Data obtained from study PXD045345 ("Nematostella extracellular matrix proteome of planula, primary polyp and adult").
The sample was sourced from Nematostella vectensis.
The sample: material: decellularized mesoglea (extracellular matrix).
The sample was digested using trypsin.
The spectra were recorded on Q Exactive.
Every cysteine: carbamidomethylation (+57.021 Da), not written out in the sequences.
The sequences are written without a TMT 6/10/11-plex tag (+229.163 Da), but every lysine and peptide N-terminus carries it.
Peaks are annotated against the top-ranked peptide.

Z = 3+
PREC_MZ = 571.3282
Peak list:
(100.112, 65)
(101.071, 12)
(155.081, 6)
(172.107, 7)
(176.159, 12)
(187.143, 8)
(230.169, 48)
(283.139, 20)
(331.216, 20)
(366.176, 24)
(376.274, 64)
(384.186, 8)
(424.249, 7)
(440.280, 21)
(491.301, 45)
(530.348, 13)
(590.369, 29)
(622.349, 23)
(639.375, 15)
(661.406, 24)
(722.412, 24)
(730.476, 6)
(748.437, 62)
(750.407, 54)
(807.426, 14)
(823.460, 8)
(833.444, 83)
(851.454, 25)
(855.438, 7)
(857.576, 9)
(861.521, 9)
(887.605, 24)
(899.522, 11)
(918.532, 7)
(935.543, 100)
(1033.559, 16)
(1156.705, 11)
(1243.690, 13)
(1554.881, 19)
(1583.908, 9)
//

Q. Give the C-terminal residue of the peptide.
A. Lysine [K].

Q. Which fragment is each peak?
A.
376.274,y(1) +K
491.301,y(2) +D
590.369,y(3) +V
661.406,y(4) +A
748.437,y(5) +S
861.521,y(6) +I
331.216,b(1) +T
622.349,b(4) +HPG
750.407,b(5) +Q
851.454,b(6) +T
833.444,b(6)-18
1033.559,b(8)-18
440.280,a(2)
722.412,a(5)
823.460,a(6)
155.081,int PG
283.139,int PGQ
384.186,int PGQT
101.071,imm(Q)
230.169,intact tag

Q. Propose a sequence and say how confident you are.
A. THPGQTISAVDK, probability 0.99

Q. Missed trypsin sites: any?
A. No site was missed.

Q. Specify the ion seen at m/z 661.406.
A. Peak at m/z 661.406, assigned y(4): the last 4 residues (AVDK), charge 1+.

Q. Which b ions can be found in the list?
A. b1, b4, b5 and b6.